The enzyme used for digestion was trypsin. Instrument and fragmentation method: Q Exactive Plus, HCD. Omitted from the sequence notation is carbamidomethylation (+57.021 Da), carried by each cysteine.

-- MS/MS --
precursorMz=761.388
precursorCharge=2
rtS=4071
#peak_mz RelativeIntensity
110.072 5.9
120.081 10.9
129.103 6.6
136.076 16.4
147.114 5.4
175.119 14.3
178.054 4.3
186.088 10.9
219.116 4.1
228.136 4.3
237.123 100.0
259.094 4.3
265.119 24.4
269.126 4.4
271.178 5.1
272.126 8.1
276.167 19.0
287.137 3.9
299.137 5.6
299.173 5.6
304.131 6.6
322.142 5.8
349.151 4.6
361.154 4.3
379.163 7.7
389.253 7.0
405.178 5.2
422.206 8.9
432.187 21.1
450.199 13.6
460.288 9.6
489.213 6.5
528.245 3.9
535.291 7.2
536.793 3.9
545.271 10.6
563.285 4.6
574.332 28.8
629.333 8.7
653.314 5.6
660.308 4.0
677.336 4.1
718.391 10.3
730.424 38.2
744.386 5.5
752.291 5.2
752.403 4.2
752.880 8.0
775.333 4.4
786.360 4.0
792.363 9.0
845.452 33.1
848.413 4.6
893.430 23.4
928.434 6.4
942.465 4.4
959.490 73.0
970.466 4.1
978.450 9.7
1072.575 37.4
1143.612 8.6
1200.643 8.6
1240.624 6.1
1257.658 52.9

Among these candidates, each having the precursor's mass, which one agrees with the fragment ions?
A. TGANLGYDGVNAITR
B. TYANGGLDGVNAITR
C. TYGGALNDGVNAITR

Candidate C: TYGGALNDGVNAITR. Matched b and y ions stand at 9 for A, 15 for B and 21 for C.

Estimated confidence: very high
Fragment assignments: 136.076: imm Y, 175.119: y1, 186.088: internal NA, 228.136: internal LN, 237.123: a2, 265.119: b2, 272.126: internal DGV, 276.167: y2, 299.173: internal ALN, 304.131: b3-18, 322.142: b3, 349.151: internal YGGA, 361.154: b4-18, 379.163: b4, 389.253: y3, 422.206: a5, 432.187: b5-18, 450.199: b5, 460.288: y4, 535.291: a6, 536.793: y10^2+, 545.271: b6-18, 563.285: b6, 574.332: y5, 629.333: y13^2+, 660.308: b7-17, 677.336: b7, 730.424: y7, 752.880: precursor-17^2+, 775.333: b8-17, 792.363: b8, 845.452: y8, 942.465: y9-17, 959.490: y9, 1072.575: y10, 1143.612: y11, 1200.643: y12, 1240.624: y13-17, 1257.658: y13